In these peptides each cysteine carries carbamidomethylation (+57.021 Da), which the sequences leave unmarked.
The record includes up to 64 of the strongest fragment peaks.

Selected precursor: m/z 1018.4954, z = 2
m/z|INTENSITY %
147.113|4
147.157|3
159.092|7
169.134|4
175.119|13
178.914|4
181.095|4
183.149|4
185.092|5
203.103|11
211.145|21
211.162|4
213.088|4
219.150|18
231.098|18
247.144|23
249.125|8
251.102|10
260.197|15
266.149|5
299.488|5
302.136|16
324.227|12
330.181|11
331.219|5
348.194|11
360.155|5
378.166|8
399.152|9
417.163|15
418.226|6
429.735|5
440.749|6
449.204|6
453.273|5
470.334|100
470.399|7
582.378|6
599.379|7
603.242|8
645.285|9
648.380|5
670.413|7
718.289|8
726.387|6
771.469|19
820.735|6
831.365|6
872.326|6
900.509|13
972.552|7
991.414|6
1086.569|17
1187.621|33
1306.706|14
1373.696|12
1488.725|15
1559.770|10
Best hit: VFTEADWTDAETAEPLIK (firm, 99%)
Molecular formula: C92H138N20O32; Calculated mass: 2034.9786 Da; Precursor mass error: -1.2 ppm; Share of listed intensity explained: 74%; Bond coverage: 14 of 17; From protein: NAD(P)-binding domain-containing protein (RRG08_012589, A0AAE1DZ80); Protein positions: 155-172; Taxon: Elysia crispata; Observed mass: 2034.976 Da
Peak annotations: y1 147.113, immonium W 159.092, int PL-CO 183.149, int TE-CO 203.103, int PL 211.145, int TE-H2O 213.088, a2 219.150, int TE 231.098, b2 247.144, int FT 249.125, y2 260.197, int TEA 302.136, int PLI 324.227, b3-H2O 330.181, b3 348.194, int FTE-H2O 360.155, int FTE 378.166, int TEAD 417.163, int FTEA 449.204, int EPLI 453.273, y4 470.334, y5 599.379, b6-H2O 645.285, y6 670.413, y7 771.469, b7-H2O 831.365, y8 900.509, y10 1086.569, y11 1187.621, y12 1373.696, y13 1488.725, y14 1559.770

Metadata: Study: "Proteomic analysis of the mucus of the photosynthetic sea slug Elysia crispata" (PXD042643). Species of origin: Elysia crispata. Digested with trypsin. For these measurements the instrument was Q Exactive and fragmentation was done by HCD.